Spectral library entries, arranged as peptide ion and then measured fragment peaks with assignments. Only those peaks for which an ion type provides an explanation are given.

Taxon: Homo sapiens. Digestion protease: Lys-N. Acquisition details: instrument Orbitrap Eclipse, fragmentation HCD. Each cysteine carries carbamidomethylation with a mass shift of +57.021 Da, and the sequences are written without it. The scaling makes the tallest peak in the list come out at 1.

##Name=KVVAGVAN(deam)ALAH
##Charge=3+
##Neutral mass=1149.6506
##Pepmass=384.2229
740.427  0.05 (b8) / 625.398  0.04 (b7) /
597.299  0.22 (y6) / 554.364  0.48 (b6) /
536.352  0.02 (b6-18) / 526.368  0.15 (a6) /
526.261  0.36 (y5) / 455.296  0.64 (b5) /
427.302  0.14 (a5) / 411.233  0.27 (y4) /
398.276  0.04 (b4) / 371.193  0.05 (AN(deam)AL internal) /
340.196  0.19 (y3) / 300.155  0.08 (N(deam)AL internal) /
299.245  0.03 (a3) / 299.169  0.03 (AGVA internal) /
258.107  0.10 (AN(deam)A internal) / 227.113  0.53 (y2) /
211.145  0.02 (b2-17) / 209.102  0.10 (y2-18) /
200.176  0.04 (a2) / 187.071  0.15 (AN(deam) internal) /
185.128  0.03 (AL internal) / 159.076  0.14 (AN(deam)-28 internal) /
156.076  1.00 (y1)
Chance of being right: 0.99